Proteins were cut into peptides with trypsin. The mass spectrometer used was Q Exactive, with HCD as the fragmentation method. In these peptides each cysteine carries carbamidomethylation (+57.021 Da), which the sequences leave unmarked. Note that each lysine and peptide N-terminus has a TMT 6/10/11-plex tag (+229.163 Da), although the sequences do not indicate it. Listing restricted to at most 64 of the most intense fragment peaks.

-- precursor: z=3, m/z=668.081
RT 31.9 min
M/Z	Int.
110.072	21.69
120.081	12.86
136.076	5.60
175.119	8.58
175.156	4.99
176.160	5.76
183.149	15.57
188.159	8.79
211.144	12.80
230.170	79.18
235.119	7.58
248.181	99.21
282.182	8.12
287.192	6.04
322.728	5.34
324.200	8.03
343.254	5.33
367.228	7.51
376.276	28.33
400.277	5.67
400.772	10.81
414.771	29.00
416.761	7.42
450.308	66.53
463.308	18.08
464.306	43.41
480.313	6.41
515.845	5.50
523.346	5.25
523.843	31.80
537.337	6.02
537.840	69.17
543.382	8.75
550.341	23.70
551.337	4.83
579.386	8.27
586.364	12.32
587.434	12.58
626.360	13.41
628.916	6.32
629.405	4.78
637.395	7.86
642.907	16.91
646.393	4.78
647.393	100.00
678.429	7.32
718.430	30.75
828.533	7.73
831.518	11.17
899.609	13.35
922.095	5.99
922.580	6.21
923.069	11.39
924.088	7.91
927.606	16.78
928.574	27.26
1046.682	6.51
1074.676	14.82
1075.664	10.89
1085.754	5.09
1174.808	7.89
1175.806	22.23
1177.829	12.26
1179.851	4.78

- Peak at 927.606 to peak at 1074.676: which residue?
  The spacing of 147.070 matches phenylalanine (F), whose residue mass is 147.068.

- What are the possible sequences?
  KGPSVFPLAPSSK
Certainty: 99%

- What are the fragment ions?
  376.276: y1
463.308: y2
550.341: y3
647.393: y4
324.200: y4^2+
718.430: y5
831.518: y6
928.574: y7
587.434: b1
322.728: b2^2+
828.533: b4
414.771: b4^2+
927.606: b5
464.306: b5^2+
1074.676: b6
537.840: b6^2+
586.364: b7^2+
642.907: b8^2+
678.429: b9^2+
899.609: a5
1046.682: a6
183.149: internal PL-CO
211.144: internal PL
282.182: internal PLA
120.081: imm F
230.170: tag ion